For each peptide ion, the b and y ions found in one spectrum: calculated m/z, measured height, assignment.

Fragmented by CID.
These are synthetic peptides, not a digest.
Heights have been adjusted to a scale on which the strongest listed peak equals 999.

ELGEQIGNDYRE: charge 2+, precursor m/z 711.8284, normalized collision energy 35
m/z = 304.162, int = 50, ion = y2
m/z = 429.198, int = 20, ion = b4
m/z = 467.225, int = 190, ion = y3
m/z = 497.733, int = 30, ion = y8^2
m/z = 557.257, int = 40, ion = b5
m/z = 582.252, int = 140, ion = y4
m/z = 590.765, int = 40, ion = y10^2
m/z = 638.302, int = 60, ion = b11^2
m/z = 647.307, int = 10, ion = y11^2
m/z = 670.341, int = 110, ion = b6
m/z = 696.295, int = 70, ion = y5
m/z = 753.316, int = 999, ion = y6
m/z = 841.405, int = 20, ion = b8
m/z = 866.400, int = 330, ion = y7
m/z = 956.432, int = 70, ion = b9
m/z = 994.459, int = 130, ion = y8
m/z = 1119.495, int = 20, ion = b10
m/z = 1123.501, int = 10, ion = y9
m/z = 1180.523, int = 70, ion = y10

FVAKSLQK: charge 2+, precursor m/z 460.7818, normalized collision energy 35
m/z = 147.113, int = 40, ion = y1
m/z = 247.144, int = 220, ion = b2
m/z = 275.171, int = 20, ion = y2
m/z = 318.181, int = 30, ion = b3
m/z = 337.713, int = 180, ion = y6^2
m/z = 387.729, int = 170, ion = b7^2
m/z = 388.255, int = 20, ion = y3
m/z = 446.276, int = 40, ion = b4
m/z = 475.287, int = 140, ion = y4
m/z = 533.308, int = 20, ion = b5
m/z = 603.382, int = 130, ion = y5
m/z = 646.392, int = 30, ion = b6
m/z = 674.420, int = 999, ion = y6
m/z = 773.488, int = 30, ion = y7
m/z = 774.451, int = 120, ion = b7

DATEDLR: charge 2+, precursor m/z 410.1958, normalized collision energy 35
m/z = 187.071, int = 333, ion = b2
m/z = 288.203, int = 400, ion = y2
m/z = 317.164, int = 266, ion = y5^2
m/z = 403.230, int = 200, ion = y3
m/z = 532.273, int = 533, ion = y4
m/z = 633.320, int = 999, ion = y5

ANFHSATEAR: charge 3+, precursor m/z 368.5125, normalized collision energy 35
m/z = 175.119, int = 18, ion = y1
m/z = 186.087, int = 210, ion = b2
m/z = 238.627, int = 123, ion = y4^2
m/z = 246.156, int = 158, ion = y2
m/z = 314.646, int = 35, ion = b6^2
m/z = 317.661, int = 18, ion = y6^2
m/z = 333.156, int = 35, ion = b3
m/z = 375.199, int = 228, ion = y3
m/z = 386.191, int = 88, ion = y7^2
m/z = 459.725, int = 999, ion = y8^2
m/z = 465.209, int = 18, ion = b9^2
m/z = 470.215, int = 18, ion = b4
m/z = 476.246, int = 175, ion = y4
m/z = 516.747, int = 596, ion = y9^2
m/z = 628.284, int = 35, ion = b6
m/z = 634.315, int = 35, ion = y6

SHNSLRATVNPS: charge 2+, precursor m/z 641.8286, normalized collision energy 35
m/z = 203.103, int = 180, ion = y2
m/z = 225.098, int = 120, ion = b2
m/z = 317.146, int = 150, ion = y3
m/z = 339.141, int = 30, ion = b3
m/z = 348.183, int = 10, ion = b6^2
m/z = 372.704, int = 10, ion = y7^2
m/z = 416.214, int = 40, ion = y4
m/z = 426.173, int = 50, ion = b4
m/z = 434.225, int = 20, ion = b8^2
m/z = 472.762, int = 30, ion = y9^2
m/z = 483.759, int = 70, ion = b9^2
m/z = 517.262, int = 60, ion = y5
m/z = 539.257, int = 80, ion = b5
m/z = 540.781, int = 999, ion = b10^2
m/z = 588.299, int = 90, ion = y6
m/z = 589.307, int = 310, ion = b11^2
m/z = 598.313, int = 180, ion = y11^2
m/z = 695.358, int = 60, ion = b6
m/z = 744.400, int = 80, ion = y7
m/z = 766.395, int = 50, ion = b7
m/z = 857.484, int = 70, ion = y8
m/z = 867.443, int = 80, ion = b8
m/z = 944.516, int = 100, ion = y9
m/z = 966.512, int = 450, ion = b9
m/z = 1058.559, int = 310, ion = y10
m/z = 1080.554, int = 869, ion = b10

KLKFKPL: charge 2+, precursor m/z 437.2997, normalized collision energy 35
m/z = 229.155, int = 839, ion = y2
m/z = 242.186, int = 232, ion = b2
m/z = 316.710, int = 54, ion = y5^2
m/z = 323.226, int = 18, ion = b5^2
m/z = 357.250, int = 107, ion = y3
m/z = 370.281, int = 143, ion = b3
m/z = 371.752, int = 321, ion = b6^2
m/z = 373.252, int = 178, ion = y6^2
m/z = 504.318, int = 178, ion = y4
m/z = 517.350, int = 232, ion = b4
m/z = 632.413, int = 910, ion = y5
m/z = 645.445, int = 642, ion = b5
m/z = 745.497, int = 999, ion = y6

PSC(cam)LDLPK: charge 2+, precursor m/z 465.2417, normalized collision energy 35
m/z = 147.113, int = 70, ion = y1
m/z = 185.092, int = 170, ion = b2
m/z = 244.166, int = 360, ion = y2
m/z = 345.123, int = 80, ion = b3
m/z = 357.250, int = 899, ion = y3
m/z = 373.199, int = 40, ion = y6^2
m/z = 416.715, int = 30, ion = y7^2
m/z = 458.207, int = 60, ion = b4
m/z = 472.277, int = 90, ion = y4
m/z = 573.234, int = 999, ion = b5
m/z = 585.361, int = 230, ion = y5
m/z = 686.318, int = 210, ion = b6
m/z = 745.391, int = 759, ion = y6
m/z = 783.371, int = 60, ion = b7
m/z = 832.423, int = 689, ion = y7

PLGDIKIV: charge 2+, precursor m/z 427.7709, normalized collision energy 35
m/z = 211.144, int = 290, ion = b2
m/z = 231.170, int = 170, ion = y2
m/z = 268.166, int = 40, ion = b3
m/z = 312.689, int = 40, ion = b6^2
m/z = 359.265, int = 70, ion = y3
m/z = 369.231, int = 360, ion = b7^2
m/z = 379.245, int = 20, ion = y7^2
m/z = 383.193, int = 300, ion = b4
m/z = 472.349, int = 310, ion = y4
m/z = 496.277, int = 100, ion = b5
m/z = 587.376, int = 40, ion = y5
m/z = 624.372, int = 220, ion = b6
m/z = 644.398, int = 999, ion = y6
m/z = 737.456, int = 80, ion = b7
m/z = 757.482, int = 160, ion = y7

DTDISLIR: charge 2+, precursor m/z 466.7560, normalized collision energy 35
m/z = 175.119, int = 80, ion = y1
m/z = 217.082, int = 210, ion = b2
m/z = 288.203, int = 180, ion = y2
m/z = 332.109, int = 290, ion = b3
m/z = 358.719, int = 10, ion = y6^2
m/z = 401.287, int = 230, ion = y3
m/z = 409.243, int = 30, ion = y7^2
m/z = 445.193, int = 340, ion = b4
m/z = 488.319, int = 999, ion = y4
m/z = 532.225, int = 100, ion = b5
m/z = 601.403, int = 330, ion = y5
m/z = 645.309, int = 50, ion = b6
m/z = 716.430, int = 719, ion = y6
m/z = 758.393, int = 60, ion = b7

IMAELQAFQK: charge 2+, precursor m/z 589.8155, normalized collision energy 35
m/z = 245.132, int = 190, ion = b2
m/z = 275.171, int = 40, ion = y2
m/z = 316.169, int = 60, ion = b3
m/z = 422.240, int = 160, ion = y3
m/z = 445.212, int = 140, ion = b4
m/z = 467.753, int = 70, ion = y8^2
m/z = 493.277, int = 210, ion = y4
m/z = 533.273, int = 60, ion = y9^2
m/z = 558.296, int = 120, ion = b5
m/z = 621.336, int = 230, ion = y5
m/z = 686.354, int = 130, ion = b6
m/z = 734.420, int = 230, ion = y6
m/z = 757.391, int = 110, ion = b7
m/z = 863.462, int = 190, ion = y7
m/z = 904.460, int = 80, ion = b8
m/z = 934.499, int = 999, ion = y8
m/z = 1032.518, int = 150, ion = b9
m/z = 1065.540, int = 50, ion = y9

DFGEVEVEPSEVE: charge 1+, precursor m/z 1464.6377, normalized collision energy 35
m/z = 548.235, int = 30, ion = b5
m/z = 560.256, int = 529, ion = y5
m/z = 677.278, int = 90, ion = b6
m/z = 689.299, int = 350, ion = y6
m/z = 776.346, int = 180, ion = b7
m/z = 788.367, int = 150, ion = y7
m/z = 905.389, int = 979, ion = b8
m/z = 917.410, int = 110, ion = y8
m/z = 1002.441, int = 20, ion = b9
m/z = 1016.478, int = 50, ion = y9
m/z = 1089.474, int = 120, ion = b10
m/z = 1202.542, int = 70, ion = y11
m/z = 1218.516, int = 440, ion = b11
m/z = 1317.584, int = 999, ion = b12
m/z = 1349.611, int = 20, ion = y12

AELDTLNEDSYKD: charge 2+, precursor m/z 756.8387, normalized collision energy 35
m/z = 262.140, int = 140, ion = y2
m/z = 314.171, int = 90, ion = b3
m/z = 425.203, int = 110, ion = y3
m/z = 429.198, int = 150, ion = b4
m/z = 512.235, int = 280, ion = y4
m/z = 530.246, int = 160, ion = b5
m/z = 542.743, int = 30, ion = y9^2
m/z = 600.257, int = 20, ion = y10^2
m/z = 627.262, int = 320, ion = y5
m/z = 643.330, int = 400, ion = b6
m/z = 656.799, int = 879, ion = y11^2
m/z = 690.320, int = 220, ion = b12^2
m/z = 721.320, int = 70, ion = y12^2
m/z = 870.348, int = 999, ion = y7
m/z = 886.415, int = 150, ion = b8
m/z = 983.432, int = 440, ion = y8
m/z = 1001.442, int = 190, ion = b9
m/z = 1084.479, int = 470, ion = y9
m/z = 1088.474, int = 110, ion = b10
m/z = 1199.506, int = 509, ion = y10
m/z = 1251.538, int = 400, ion = b11
m/z = 1312.590, int = 300, ion = y11